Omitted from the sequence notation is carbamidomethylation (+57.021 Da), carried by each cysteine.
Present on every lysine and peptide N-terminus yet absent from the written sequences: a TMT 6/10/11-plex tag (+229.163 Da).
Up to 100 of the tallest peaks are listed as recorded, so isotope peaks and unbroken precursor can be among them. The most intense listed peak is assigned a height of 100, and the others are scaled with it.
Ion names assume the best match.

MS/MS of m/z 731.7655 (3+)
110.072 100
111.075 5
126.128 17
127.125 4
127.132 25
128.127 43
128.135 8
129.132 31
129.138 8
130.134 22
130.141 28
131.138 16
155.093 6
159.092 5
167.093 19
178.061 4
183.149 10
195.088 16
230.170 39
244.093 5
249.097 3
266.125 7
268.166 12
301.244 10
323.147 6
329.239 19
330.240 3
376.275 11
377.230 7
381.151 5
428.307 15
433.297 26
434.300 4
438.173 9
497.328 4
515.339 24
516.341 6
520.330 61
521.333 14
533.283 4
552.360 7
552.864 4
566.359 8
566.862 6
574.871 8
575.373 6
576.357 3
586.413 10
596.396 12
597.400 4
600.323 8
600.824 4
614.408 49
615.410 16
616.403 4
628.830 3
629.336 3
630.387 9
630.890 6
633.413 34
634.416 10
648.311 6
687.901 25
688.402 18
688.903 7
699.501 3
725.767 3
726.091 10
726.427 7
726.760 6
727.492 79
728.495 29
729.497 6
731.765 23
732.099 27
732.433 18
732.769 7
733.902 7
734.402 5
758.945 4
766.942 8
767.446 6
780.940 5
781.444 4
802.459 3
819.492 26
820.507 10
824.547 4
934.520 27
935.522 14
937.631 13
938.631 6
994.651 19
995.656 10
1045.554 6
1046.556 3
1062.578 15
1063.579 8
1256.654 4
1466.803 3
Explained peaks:
y1: 376.275
y2: 433.297
y3: 520.330
y4: 633.413
y5: 819.492
y6: 934.520
y7: 1062.578
y8++: 600.323
y9: 1256.654
y9++: 628.830
y11: 1466.803
y11++: 733.902
b1: 329.239
b2: 428.307
b3: 515.339
b4: 614.408
b5: 727.492
b6: 824.547
b7: 937.631
b8: 994.651
b9++: 566.359
b10++: 630.387
b11++: 687.901
b12++: 780.940
y5-NH3: 802.459
y7-NH3: 1045.554
b3-H2O: 497.328
b4-H2O: 596.396
a1: 301.244
a4: 586.413
a5: 699.501
precursor-H2O+++: 725.767
precursor-NH3+++: 726.091
precursor+++: 731.765
internal GH-CO: 167.093
internal GH: 195.088
internal QD: 244.093
internal HQ: 266.125
internal PIG: 268.166
internal GHQ: 323.147
internal HQD: 381.151
internal GHQD: 438.173
internal PIGHQ: 533.283
internal PIGHQD: 648.311
imm(H): 110.072
imm(W): 159.092
cleaved tag: 230.170
tag reporter: 126.128
tag reporter: 127.125
tag reporter: 127.132
tag reporter: 128.127
tag reporter: 128.135
tag reporter: 129.132
tag reporter: 129.138
tag reporter: 130.134
tag reporter: 130.141
tag reporter: 131.138
imm(H) iso1: 111.075
b1 iso1: 330.240
y2 iso1: 434.300
b3 iso1: 516.341
y3 iso1: 521.333
b9++ iso1: 566.862
b4-H2O iso1: 597.400
y8++ iso1: 600.824
b4 iso1: 615.410
y9++ iso1: 629.336
b10++ iso1: 630.890
y4 iso1: 634.416
b11++ iso1: 688.402
b11++ iso2: 688.903
precursor-NH3+++ iso1: 726.427
precursor-NH3+++ iso2: 726.760
b5 iso1: 728.495
b5 iso2: 729.497
precursor+++ iso1: 732.099
precursor+++ iso2: 732.433
precursor+++ iso3: 732.769
y11++ iso1: 734.402
b12++ iso1: 781.444
y6 iso1: 935.522
b7 iso1: 938.631
b8 iso1: 995.656
y7-NH3 iso1: 1046.556
y7 iso1: 1063.579
Candidate sequences:
- VVSVLPIGHQDWLSGK - almost certain
Chemical formula: C96[13C]8H167N23[15N]2O26
Cleavages seen: 15 of 15
Order taken from the database: none

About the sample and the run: The sample is from Canis lupus familiaris. CSF proteins (35 µg) reduced, alkylated, acetone-precipitated, trypsin-digested, TMT sixplex labelled with pooled internal standard; nanoLC on 50 cm PepMap C18, 120 min gradient, Q Exactive Plus positive mode DDA Top8 with HCD. Recorded for this sample: material: cerebrospinal fluid. The protease here was trypsin. The instrument was Q Exactive Plus.